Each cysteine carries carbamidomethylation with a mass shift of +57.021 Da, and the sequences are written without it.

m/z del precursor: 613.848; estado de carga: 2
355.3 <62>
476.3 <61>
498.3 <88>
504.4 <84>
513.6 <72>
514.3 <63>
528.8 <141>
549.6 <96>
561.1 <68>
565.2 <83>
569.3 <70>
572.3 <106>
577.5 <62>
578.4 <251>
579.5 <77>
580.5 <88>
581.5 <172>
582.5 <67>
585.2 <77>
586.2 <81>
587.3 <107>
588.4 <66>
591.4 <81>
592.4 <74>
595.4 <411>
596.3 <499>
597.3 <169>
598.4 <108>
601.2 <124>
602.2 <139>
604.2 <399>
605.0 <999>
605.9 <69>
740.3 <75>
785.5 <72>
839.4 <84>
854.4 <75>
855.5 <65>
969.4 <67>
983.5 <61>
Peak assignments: y6 (785.5), y9++ (549.6), b8 (983.5), y3-NH3 (355.3), b5-H2O (587.3), p-H2O++ (605.0)
Sequence: EALQYLHKPK, probability 0.98
Formula: C57H91N15O15 | Bond coverage: 3 of 9 | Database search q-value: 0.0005 | Species: Magallana gigas

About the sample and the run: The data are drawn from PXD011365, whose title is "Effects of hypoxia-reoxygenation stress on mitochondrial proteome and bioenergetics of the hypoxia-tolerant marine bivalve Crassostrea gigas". This sample is of Magallana gigas origin. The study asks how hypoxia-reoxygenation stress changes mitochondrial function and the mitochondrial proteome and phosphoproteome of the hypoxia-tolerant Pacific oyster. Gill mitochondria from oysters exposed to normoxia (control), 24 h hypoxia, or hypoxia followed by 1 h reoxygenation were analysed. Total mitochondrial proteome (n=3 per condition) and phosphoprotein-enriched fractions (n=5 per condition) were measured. Conditions of this sample: material: gill mitochondria; extract: phosphoprotein-enriched mitochondrial proteins. Enzyme: trypsin. Fragment masses are of low resolution, good to about 0.5 m/z.